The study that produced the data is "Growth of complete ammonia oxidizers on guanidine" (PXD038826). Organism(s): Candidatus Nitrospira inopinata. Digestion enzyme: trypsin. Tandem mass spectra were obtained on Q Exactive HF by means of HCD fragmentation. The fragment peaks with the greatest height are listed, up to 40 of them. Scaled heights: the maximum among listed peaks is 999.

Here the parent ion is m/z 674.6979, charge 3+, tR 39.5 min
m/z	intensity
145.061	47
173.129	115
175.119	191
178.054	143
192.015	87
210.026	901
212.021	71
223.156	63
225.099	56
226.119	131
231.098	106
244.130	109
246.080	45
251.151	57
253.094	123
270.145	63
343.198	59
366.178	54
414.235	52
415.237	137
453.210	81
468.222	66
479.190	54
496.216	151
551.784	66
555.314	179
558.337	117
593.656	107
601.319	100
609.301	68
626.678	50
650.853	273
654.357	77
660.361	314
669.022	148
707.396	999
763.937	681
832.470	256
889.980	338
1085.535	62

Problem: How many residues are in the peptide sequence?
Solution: 18 residues long.

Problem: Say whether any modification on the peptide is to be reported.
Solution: Yes, it bears carbamylation on the N-terminus.

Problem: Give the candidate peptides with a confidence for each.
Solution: (+43.01)-TVDHIIVVSADRDAQIAR
How sure: fairly confident, 85%
Alternative assignments: none of these (doubtful, 15%)

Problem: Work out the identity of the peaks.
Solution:
ion	m/z
y1	175.119
y5	558.337
y7^2+	415.237
y10^2+	551.784
y11^2+	601.319
y12^2+	650.853
y13^2+	707.396
y14^2+	763.937
y15^2+	832.470
y15^3+	555.314
y16^2+	889.980
y16^3+	593.656
y17^3+	626.678
b1	145.061
b2	244.130
b4	496.216
b5	609.301
y10-17	1085.535
b2-18	226.119
a4	468.222
precursor-17^3+	669.022
internal HI-28	223.156
internal DH-28	225.099
internal HI	251.151
internal DH	253.094
internal DHI	366.178